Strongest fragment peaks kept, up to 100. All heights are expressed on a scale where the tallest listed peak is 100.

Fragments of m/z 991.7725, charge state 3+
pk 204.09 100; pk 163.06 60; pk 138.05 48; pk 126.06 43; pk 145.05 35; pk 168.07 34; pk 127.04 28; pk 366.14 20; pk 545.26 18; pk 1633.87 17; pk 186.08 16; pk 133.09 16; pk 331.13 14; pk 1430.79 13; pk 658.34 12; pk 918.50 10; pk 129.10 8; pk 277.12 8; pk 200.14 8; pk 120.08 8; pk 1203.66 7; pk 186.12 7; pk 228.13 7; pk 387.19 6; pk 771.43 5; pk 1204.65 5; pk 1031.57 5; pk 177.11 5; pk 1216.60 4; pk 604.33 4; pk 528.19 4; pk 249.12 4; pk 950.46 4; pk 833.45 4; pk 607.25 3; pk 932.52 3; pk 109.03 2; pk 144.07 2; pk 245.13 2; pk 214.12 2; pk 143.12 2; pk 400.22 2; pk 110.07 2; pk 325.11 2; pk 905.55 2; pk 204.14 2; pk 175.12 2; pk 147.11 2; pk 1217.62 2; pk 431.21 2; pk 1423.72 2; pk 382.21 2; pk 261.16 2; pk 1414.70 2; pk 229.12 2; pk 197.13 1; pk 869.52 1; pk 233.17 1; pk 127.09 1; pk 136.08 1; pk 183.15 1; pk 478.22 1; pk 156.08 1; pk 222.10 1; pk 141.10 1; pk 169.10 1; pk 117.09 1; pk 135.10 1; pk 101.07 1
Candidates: {"NITAIFILPDEGK carrying about 1541 Da of N-glycan of unsettled composition, taking the precursor as the M+2 isotope peak": "90%"}
Precursor neutral mass: 2972.296 Da
Ions assigned:
mz,ion
120.08,F immonium
129.10,y1-H2O
138.05,ox HexNAc fragment
144.07,ox HexNAc fragment
147.11,y1
168.07,ox HexNAc-2H2O
186.08,ox HexNAc-H2O
186.12,y2-H2O
200.14,a2
204.09,ox HexNAc
204.14,y2
228.13,b2
233.17,IF-CO internal
261.16,IF internal
366.14,ox HexHexNAc
382.21,b4-H2O
400.22,b4
528.19,ox Hex2HexNAc
545.26,y5
658.34,y6
771.43,y7
869.52,b8-NH3
918.50,y8
1031.57,y9
1203.66,y11
1430.79,Y0
1633.87,Y1

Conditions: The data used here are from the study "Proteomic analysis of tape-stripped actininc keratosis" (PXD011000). Species of origin: Homo sapiens. Sample conditions: material: skin stratum corneum (tape strip); clinical group: actinic keratosis lesion. Peptides were generated by digestion with trypsin. Spectra were recorded on Q Exactive using HCD fragmentation.